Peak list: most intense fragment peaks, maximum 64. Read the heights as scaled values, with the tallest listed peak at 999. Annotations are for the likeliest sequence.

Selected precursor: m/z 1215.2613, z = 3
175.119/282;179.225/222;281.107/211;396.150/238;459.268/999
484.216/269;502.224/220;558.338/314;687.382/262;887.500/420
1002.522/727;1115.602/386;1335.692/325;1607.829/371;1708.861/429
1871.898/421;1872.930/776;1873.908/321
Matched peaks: y1 = 175.119, y4 = 459.268, b5-18 = 484.216, b5 = 502.224, y5 = 558.338, y6 = 687.382, y8 = 887.500, y9 = 1002.522, y10 = 1115.602, y12 = 1335.692, y15 = 1607.829, y16 = 1708.861, y17 = 1871.898
Potential peptides: {"QSQSAPLTVEEQIM(ox)TIYTGTNGYLDSLEVGQVR": 0.90}
Monoisotopic mass: 3642.7723 Da | Error: -2.8 ppm | Intensity explained: 75% | Bonds covered: 12 of 32 | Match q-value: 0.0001 | Organism: Solanum lycopersicum | Observed mass: 3642.762 Da | Order taken from the database: Q1-A5, P6-I16, G19-N21, G22-Y23, S26-L27, G30-V32

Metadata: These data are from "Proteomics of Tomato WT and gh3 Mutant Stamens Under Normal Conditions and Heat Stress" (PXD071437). The sample analysed here came from Solanum lycopersicum. The sample was digested using trypsin. The instrument used was Q Exactive.